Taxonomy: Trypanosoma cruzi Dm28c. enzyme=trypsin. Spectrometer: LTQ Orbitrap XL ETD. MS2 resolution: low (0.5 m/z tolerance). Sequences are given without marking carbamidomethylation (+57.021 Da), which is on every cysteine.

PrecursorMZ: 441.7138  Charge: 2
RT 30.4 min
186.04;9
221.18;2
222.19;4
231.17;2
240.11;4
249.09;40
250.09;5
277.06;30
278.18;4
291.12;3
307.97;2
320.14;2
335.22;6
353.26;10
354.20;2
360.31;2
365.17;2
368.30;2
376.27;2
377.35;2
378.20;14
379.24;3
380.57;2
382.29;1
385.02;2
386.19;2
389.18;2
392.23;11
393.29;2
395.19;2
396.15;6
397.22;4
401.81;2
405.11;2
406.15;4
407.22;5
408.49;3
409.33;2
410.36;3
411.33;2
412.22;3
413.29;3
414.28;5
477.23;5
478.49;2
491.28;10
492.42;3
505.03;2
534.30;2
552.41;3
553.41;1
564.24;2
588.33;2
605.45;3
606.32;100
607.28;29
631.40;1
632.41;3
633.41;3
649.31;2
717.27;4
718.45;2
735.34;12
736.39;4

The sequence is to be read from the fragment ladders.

In neutral form, the 2+ precursor at m/z 441.7138 has a mass of 881.413 Da.

The y-ion series, read from the C-terminus, with a start of 19.018 (water plus a proton):
y ion 291.12: +272.10 = an unassigned stretch
y ion 378.20: +87.08 = S
y ion 491.28: +113.08 = L/I
y ion 606.32: +115.04 = D
y ion 735.34: +129.02 = E
Between the last y ion and the whole peptide (MH+): 147.08 = F

b series (read from the N-terminus; start 1.007, a proton):
b2 277.06: +276.05 = a gap consistent with E + F, or E + M(+15.99), or L/I + Y
b3 392.23: +115.17 = D

Together the steps give FEDLS(272.10 Da), with each open stretch written as its mass. Read L as L or I.

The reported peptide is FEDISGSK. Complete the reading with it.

The gap of 272.10 is GSK, calculated 272.148.
Peptide mass: 881.413 Da (calculated).

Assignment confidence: 0.99
What each peak is:
* 249.09 = a2
* 277.06 = b2
* 291.12 = y3
* 378.20 = y4
* 379.24 = y4 M+1
* 392.23 = b3
* 393.29 = b3 M+1
* 477.23 = a4
* 491.28 = y5
* 492.42 = y5 M+1
* 606.32 = y6
* 607.28 = y6 M+1
* 717.27 = y7-H2O
* 718.45 = y7-H2O M+1
* 735.34 = y7